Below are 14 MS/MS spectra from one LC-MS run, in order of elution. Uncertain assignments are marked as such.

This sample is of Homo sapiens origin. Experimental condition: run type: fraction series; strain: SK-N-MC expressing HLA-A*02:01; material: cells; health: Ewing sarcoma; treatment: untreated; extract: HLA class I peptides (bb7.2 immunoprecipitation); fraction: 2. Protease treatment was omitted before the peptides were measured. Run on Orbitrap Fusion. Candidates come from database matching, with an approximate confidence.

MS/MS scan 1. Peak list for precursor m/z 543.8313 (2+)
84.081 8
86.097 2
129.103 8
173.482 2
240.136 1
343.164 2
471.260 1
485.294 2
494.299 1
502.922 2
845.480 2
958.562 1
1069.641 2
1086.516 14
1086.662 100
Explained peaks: 845.480: y7, 958.562: y8, 471.260: b4, 485.294: b8 2+, 84.081: immonium K-NH3, 86.097: immonium L/I
Putative peptide: KLNDIKEKV
Chance of being right: 0.90
Theoretical neutral mass: 1085.6445 Da
Bond coverage: 4 of 8
Precursor neutral mass: 1085.648 Da
Order not shown by the fragments: N3-D4, I5-K8

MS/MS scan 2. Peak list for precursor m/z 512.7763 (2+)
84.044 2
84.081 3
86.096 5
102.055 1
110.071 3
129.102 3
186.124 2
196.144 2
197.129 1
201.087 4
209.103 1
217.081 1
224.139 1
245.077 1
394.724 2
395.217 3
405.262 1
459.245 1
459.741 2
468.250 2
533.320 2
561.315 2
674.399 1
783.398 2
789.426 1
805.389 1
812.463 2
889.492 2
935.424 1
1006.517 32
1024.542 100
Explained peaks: 783.398: y7, 468.250: b8 2+, 201.087: y2-H2O, 224.139: b2-H2O, 561.315: b5-NH3, 674.399: b6-NH3, 789.426: b7-NH3, 394.724: b7-H2O 2+, 395.217: b7-NH3 2+, 459.245: b8-H2O 2+, 459.741: b8-NH3 2+, 1024.542: precursor, 84.044: immonium E-H2O, 84.081: immonium K-NH3, 86.096: immonium L/I, 102.055: immonium E, 110.071: immonium H
Putative peptide: QLKAHLDEA
Chance of being right: 0.90
Theoretical neutral mass: 1023.5349 Da
Bond coverage: 2 of 8
Precursor neutral mass: 1023.538 Da
Order not shown by the fragments: Q1-L2, K3-E8

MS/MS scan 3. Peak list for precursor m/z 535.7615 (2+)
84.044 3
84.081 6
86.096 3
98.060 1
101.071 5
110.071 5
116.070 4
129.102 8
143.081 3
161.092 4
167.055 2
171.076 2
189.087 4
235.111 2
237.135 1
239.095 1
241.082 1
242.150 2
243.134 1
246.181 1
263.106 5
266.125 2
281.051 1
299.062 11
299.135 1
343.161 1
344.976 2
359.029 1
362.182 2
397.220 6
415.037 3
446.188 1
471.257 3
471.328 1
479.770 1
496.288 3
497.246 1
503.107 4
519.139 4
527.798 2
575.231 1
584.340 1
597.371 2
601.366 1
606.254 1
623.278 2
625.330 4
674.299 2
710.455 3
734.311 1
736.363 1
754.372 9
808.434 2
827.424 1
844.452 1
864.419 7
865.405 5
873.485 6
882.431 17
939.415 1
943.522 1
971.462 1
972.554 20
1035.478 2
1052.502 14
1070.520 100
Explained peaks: 397.220: y3, 496.288: y4, 625.330: y5, 754.372: y6, 882.431: y7, 189.087: b2, 446.188: b4, 575.231: b5, 674.299: b6, 939.415: b8, 242.150: y2-H2O, 243.134: y2-NH3, 736.363: y6-H2O, 864.419: y7-H2O, 865.405: y7-NH3, 171.076: b2-H2O, 299.135: b3-H2O, 161.092: a2, 84.044: immonium E-H2O, 86.096: immonium L/I, 101.071: immonium Q, 110.071: immonium H
Putative peptide: STQEEVHQL
Chance of being right: 0.99
Theoretical neutral mass: 1069.5040 Da
Bond coverage: 6 of 8
Precursor neutral mass: 1069.508 Da
Order not shown by the fragments: S1-T2, H7-Q8
Probable second peptide in the scan: KVQDIKNNL, charge 2, m/z 536.31; its peaks: 471.257: b4, 584.340: b5, 601.366: y5, 844.452: y7, 943.522: y8

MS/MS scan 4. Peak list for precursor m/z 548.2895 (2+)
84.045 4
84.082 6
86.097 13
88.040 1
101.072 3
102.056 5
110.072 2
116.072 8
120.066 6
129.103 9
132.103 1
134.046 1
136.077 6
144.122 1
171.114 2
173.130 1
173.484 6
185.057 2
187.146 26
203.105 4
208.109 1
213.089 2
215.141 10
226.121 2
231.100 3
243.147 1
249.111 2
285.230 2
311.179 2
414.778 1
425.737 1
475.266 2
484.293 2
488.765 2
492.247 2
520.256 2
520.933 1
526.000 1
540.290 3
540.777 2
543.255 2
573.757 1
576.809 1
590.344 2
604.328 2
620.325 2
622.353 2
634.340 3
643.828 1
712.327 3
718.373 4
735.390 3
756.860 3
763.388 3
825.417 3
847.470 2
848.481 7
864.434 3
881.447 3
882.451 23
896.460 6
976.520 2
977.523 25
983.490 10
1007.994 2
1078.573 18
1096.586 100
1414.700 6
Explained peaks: 120.066: y1, 249.111: y2, 604.328: y5, 718.373: y6, 881.447: y7, 215.141: b2, 492.247: b4, 847.470: b7, 976.520: b8, 488.765: b8 2+, 102.056: y1-H2O, 231.100: y2-H2O, 864.434: y7-NH3, 187.146: a2, 520.256: int(YNKN), 84.045: immonium E-H2O, 84.082: immonium K-NH3, 86.097: immonium L/I, 136.077: immonium Y
Putative peptide: TLYNKNIET
Chance of being right: 0.99
Theoretical neutral mass: 1094.5608 Da
Bond coverage: 5 of 8
Precursor neutral mass: 1094.564 Da
Order not shown by the fragments: T1-L2, K5-I7

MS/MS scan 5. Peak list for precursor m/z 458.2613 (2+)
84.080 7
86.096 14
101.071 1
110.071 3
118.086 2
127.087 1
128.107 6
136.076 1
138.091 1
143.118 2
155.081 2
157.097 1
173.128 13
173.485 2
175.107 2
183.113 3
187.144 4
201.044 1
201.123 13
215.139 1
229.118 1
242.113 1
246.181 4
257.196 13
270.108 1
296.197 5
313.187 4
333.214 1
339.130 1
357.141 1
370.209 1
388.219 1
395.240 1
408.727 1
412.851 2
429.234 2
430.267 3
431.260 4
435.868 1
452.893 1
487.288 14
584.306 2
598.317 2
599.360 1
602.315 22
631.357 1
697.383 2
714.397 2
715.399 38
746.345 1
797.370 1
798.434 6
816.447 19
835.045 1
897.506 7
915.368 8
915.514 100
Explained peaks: 118.086: y1, 246.181: y2, 333.214: y3, 430.267: y4, 487.288: y5, 602.315: y6, 715.399: y7, 816.447: y8, 408.727: y8 2+, 201.123: b2, 429.234: b4, 798.434: b8, 584.306: y6-H2O, 697.383: y7-H2O, 183.113: b2-H2O, 296.197: b3-H2O, 173.128: a2, 915.514: precursor, 127.087: int(GP-CO), 155.081: int(GP), 187.144: int(TI-CO), 215.139: int(TI), 229.118: int(ID), 242.113: int(GPS), 270.108: int(DGP), 313.187: int(PSK), 357.141: int(DGPS), 370.209: int(GPSK), 84.080: immonium K-NH3, 86.096: immonium L/I
Putative peptide: VTIDGPSKV
Chance of being right: 0.99
Theoretical neutral mass: 914.5073 Da
Bond coverage: 8 of 8
Precursor neutral mass: 914.508 Da
Order not shown by the fragments: none

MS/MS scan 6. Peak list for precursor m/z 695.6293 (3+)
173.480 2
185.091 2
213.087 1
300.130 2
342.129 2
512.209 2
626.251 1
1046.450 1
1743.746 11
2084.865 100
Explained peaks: 300.130: y3, 512.209: y5, 626.251: y6, 1046.450: y9, 1743.746: y15, 213.087: b2, 342.129: b3, 185.091: a2, 2084.865: precursor
Putative peptide: DPEPEDENLYEKNPDSHG
Chance of being right: 0.90
Theoretical neutral mass: 2083.8607 Da
Bond coverage: 6 of 17
Precursor neutral mass: 2083.866 Da
Order not shown by the fragments: D1-P2, P4-L9, Y10-K12, P14-D15, S16-G18

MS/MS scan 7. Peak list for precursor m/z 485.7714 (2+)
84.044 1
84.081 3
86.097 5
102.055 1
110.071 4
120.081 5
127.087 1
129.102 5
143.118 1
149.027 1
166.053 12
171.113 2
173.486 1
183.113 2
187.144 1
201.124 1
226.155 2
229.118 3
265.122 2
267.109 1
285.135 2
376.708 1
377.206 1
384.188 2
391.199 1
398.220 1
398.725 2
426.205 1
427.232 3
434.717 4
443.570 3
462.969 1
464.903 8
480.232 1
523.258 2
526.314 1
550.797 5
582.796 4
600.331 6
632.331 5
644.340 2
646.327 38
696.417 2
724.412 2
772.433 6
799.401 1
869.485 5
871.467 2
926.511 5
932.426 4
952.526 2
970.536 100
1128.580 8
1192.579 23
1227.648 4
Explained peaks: 384.188: y3, 644.340: y5, 772.433: y6, 869.485: y7, 724.412: b6, 427.232: b7 2+, 229.118: y2-H2O, 171.113: a2, 696.417: a6, 970.536: precursor, 84.044: immonium E-H2O, 84.081: immonium K-NH3, 86.097: immonium L/I, 102.055: immonium E, 110.071: immonium H, 120.081: immonium F
Putative peptide: TPKLFHEV
Chance of being right: 0.90
Theoretical neutral mass: 969.5284 Da
Bond coverage: 6 of 7
Precursor neutral mass: 969.528 Da
Order not shown by the fragments: L4-F5

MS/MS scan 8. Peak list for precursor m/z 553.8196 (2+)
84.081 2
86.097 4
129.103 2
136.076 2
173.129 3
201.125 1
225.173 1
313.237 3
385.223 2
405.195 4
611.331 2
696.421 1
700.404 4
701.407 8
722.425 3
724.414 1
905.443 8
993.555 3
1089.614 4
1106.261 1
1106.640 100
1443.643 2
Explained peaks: 722.425: y6, 385.223: b3, 611.331: b5-NH3, 724.414: b6-NH3, 86.097: immonium L/I, 136.076: immonium Y
Putative peptide: RLDSRLYAL
Chance of being right: 0.60
Other contenders: another sequence or form (prob. 0.40)
Precursor neutral mass: 1105.625 Da

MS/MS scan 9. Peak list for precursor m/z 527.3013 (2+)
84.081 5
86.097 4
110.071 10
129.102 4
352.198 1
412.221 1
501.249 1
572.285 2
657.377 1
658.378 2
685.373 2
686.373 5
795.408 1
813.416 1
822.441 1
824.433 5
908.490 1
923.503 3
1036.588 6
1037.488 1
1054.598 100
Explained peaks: 352.198: y3-H2O, 84.081: immonium K-NH3, 86.097: immonium L/I, 110.071: immonium H
Putative peptide: KIDDVLHTL
Chance of being right: 0.60
Other contenders: another sequence or form (prob. 0.40)
Precursor neutral mass: 1052.588 Da

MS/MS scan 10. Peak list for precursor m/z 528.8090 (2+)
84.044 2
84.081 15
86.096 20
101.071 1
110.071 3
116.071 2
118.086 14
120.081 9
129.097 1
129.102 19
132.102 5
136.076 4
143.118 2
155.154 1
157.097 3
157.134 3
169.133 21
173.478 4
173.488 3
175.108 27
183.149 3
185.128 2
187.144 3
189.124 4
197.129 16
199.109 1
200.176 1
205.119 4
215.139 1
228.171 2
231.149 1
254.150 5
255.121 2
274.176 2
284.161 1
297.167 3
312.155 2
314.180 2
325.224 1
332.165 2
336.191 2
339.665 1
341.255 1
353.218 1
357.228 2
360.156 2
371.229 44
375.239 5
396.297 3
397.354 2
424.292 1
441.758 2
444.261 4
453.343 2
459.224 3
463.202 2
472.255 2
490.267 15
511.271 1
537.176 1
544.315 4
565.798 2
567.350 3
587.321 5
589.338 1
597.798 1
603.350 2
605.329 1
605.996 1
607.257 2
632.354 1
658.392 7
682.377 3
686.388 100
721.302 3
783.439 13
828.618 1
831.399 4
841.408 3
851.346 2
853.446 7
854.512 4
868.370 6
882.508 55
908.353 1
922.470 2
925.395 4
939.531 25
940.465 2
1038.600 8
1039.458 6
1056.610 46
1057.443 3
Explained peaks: 118.086: y1, 175.108: y2, 274.176: y3, 371.229: y4, 567.350: y6, 682.377: y7, 228.171: b2, 375.239: b3, 490.267: b4, 587.321: b5, 686.388: b6, 783.439: b7, 882.508: b8, 441.758: b8 2+, 939.531: b9, 157.097: y2-H2O, 353.218: y4-H2O, 357.228: b3-H2O, 472.255: b4-H2O, 200.176: a2, 658.392: a6, 854.512: a8, 1056.610: precursor, 169.133: int(PV-CO), 197.129: int(PV), 254.150: int(PVG), 312.155: int(DPV), 360.156: int(FDP), 459.224: int(VFDP), 84.081: immonium K-NH3, 120.081: immonium F
Putative peptide: KVFDPVPVGV
Chance of being right: 0.99
Theoretical neutral mass: 1055.6015 Da
Bond coverage: 8 of 9
Precursor neutral mass: 1055.603 Da
Order not shown by the fragments: K1-V2

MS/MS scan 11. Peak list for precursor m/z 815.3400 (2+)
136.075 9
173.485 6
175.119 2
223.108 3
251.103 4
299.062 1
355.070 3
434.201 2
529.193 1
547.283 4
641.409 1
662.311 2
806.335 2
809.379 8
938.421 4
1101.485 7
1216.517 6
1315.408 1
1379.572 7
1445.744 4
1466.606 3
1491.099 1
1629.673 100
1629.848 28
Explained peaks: 175.119: y1, 434.201: y4, 547.283: y5, 662.311: y6, 809.379: y7, 938.421: y8, 1101.485: y9, 1216.517: y10, 1379.572: y11, 1466.606: y12, 251.103: b2, 529.193: b4, 223.108: a2, 806.335: precursor-H2O 2+, 1629.673: precursor, 136.075: immonium Y
Putative peptide: YSYDYEFDLGSDR
Chance of being right: 0.99
Theoretical neutral mass: 1628.6631 Da
Bond coverage: 10 of 12
Precursor neutral mass: 1628.665 Da
Order not shown by the fragments: G10-D12

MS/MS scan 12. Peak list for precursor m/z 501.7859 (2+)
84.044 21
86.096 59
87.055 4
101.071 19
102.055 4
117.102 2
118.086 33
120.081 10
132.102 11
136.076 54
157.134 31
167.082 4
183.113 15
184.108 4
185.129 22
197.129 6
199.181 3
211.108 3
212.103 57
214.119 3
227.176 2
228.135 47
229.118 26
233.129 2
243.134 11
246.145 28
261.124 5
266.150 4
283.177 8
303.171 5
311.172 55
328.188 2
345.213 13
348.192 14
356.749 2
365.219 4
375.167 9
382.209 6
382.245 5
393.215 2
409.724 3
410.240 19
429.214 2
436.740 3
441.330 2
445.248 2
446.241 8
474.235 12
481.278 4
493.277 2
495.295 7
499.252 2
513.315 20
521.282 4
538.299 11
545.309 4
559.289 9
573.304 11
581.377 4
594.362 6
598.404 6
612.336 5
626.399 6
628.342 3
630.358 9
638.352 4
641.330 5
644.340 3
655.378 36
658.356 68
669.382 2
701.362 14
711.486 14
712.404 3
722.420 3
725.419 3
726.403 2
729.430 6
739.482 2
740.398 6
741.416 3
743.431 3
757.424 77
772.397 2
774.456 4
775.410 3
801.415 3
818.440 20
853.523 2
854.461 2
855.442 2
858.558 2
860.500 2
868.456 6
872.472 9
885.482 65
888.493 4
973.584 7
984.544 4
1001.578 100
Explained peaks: 118.086: y1, 246.145: y2, 345.213: y3, 655.378: y6, 818.440: y7, 185.129: b2, 348.192: b3, 445.248: b4, 559.289: b5, 658.356: b6, 757.424: b7, 885.482: b8, 228.135: y2-H2O, 229.118: y2-NH3, 328.188: y3-NH3, 638.352: y6-NH3, 801.415: y7-NH3, 641.330: b6-NH3, 740.398: b7-NH3, 868.456: b8-NH3, 157.134: a2, 630.358: a6, 729.430: a7, 184.108: int(PN-CO), 212.103: int(PN), 214.119: int(NV), 233.129: int(YP-CO), 261.124: int(YP), 311.172: int(PNV), 375.167: int(YPN), 410.240: int(PNVV), 474.235: int(YPNV), 538.299: int(PNVVQ), 84.044: immonium Q-NH3, 86.096: immonium L/I, 87.055: immonium N, 101.071: immonium Q, 136.076: immonium Y
Putative peptide: ALYPNVVQV
Chance of being right: 0.99
Theoretical neutral mass: 1001.5546 Da
Bond coverage: 7 of 8
Precursor neutral mass: 1001.557 Da
Order not shown by the fragments: A1-L2

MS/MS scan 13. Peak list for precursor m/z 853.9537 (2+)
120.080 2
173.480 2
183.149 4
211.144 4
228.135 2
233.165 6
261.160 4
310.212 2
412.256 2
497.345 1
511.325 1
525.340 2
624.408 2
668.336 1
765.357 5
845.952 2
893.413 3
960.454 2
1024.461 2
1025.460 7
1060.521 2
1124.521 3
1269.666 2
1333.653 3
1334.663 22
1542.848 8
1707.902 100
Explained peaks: 765.357: y7, 893.413: y8, 1024.461: y9, 1333.653: y12, 261.160: b2, 960.454: y9-CH4SO, 1269.666: y12-CH4SO, 233.165: a2, 120.080: immonium F
Putative peptide: FLLPLVMQGVSRAEM[Oxidation]
Chance of being right: 0.80
Other contenders: FLLPLVM[Oxidation]QGVSRAEM (prob. 0.10)
The fragments leave the site open.
Precursor neutral mass: 1705.893 Da

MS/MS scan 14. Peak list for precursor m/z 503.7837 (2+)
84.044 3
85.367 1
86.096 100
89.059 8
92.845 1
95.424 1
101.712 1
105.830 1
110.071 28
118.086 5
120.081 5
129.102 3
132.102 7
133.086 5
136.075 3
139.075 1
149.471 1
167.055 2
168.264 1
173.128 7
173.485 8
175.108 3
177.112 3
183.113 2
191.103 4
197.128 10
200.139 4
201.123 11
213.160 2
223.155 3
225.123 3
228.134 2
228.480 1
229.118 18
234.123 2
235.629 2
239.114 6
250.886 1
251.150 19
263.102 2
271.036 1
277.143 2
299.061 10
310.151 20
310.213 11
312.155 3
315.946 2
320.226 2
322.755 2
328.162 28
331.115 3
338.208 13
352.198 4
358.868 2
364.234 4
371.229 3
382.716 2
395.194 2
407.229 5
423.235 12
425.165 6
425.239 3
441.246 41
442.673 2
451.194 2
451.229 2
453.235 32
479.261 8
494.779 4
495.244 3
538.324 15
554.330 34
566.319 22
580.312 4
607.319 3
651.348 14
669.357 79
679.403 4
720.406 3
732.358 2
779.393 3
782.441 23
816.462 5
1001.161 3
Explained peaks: 191.103: y2, 328.162: y3, 441.246: y4, 554.330: y5, 669.357: y6, 782.441: y7, 225.123: b2, 338.208: b3, 453.235: b4, 566.319: b5, 679.403: b6, 816.462: b7, 310.151: y3-H2O, 423.235: y4-H2O, 651.348: y6-H2O, 382.716: y7-H2O 2+, 84.044: a1, 197.128: a2, 310.213: a3, 425.239: a4, 538.324: a5, 494.779: precursor-H2O 2+, 201.123: int(ID-CO), 223.155: int(IH-CO), 229.118: int(ID), 239.114: int(HT), 251.150: int(IH), 352.198: int(IHT), 364.234: int(IIH), 479.261: int(DIIH), 86.096: immonium L/I, 110.071: immonium H
Putative peptide: [Gln->pyro-Glu]-QLIDIIHTA
Chance of being right: 0.99
Theoretical neutral mass: 1005.5495 Da
Bond coverage: 6 of 8
Precursor neutral mass: 1005.553 Da
Order not shown by the fragments: Q1-L2, T8-A9